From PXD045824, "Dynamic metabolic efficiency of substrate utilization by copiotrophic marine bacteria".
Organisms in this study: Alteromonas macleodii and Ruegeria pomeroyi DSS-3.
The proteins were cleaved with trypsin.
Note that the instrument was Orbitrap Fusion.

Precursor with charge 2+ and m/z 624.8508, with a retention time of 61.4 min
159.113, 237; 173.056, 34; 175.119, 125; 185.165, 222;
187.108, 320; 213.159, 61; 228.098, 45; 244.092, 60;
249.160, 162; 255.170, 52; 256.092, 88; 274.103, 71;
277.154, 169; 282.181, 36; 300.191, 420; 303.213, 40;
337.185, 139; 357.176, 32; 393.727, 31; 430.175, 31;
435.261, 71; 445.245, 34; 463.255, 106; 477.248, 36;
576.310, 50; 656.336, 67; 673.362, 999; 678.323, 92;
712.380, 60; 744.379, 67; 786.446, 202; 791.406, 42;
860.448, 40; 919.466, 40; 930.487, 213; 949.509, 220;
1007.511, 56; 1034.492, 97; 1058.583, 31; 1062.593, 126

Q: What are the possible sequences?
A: SVLYIPGSKER
Estimated probability: 0.99
Competing matches: none

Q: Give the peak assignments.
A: 175.119 [y_1] | 576.310 [y_5] | 673.362 [y_6] | 337.185 [y_6^2+] | 786.446 [y_7] | 393.727 [y_7^2+] | 949.509 [y_8] | 1062.593 [y_9] | 187.108 [b_2] | 300.191 [b_3] | 463.255 [b_4] | 656.336 [y_6-NH3] | 282.181 [b_3-H2O] | 445.245 [b_4-H2O] | 159.113 [a_2] | 435.261 [a_4] | 249.160 [int. LY-CO] | 277.154 [int. LY]
Probably mixed in: LVDGAISNGC[+57.0215]LK, 2+, precursor 623.82. Ions: 213.159 [b_2] | 477.248 [y_4] | 678.323 [y_6] | 791.406 [y_7] | 919.466 [y_9] | 1034.492 [y_10]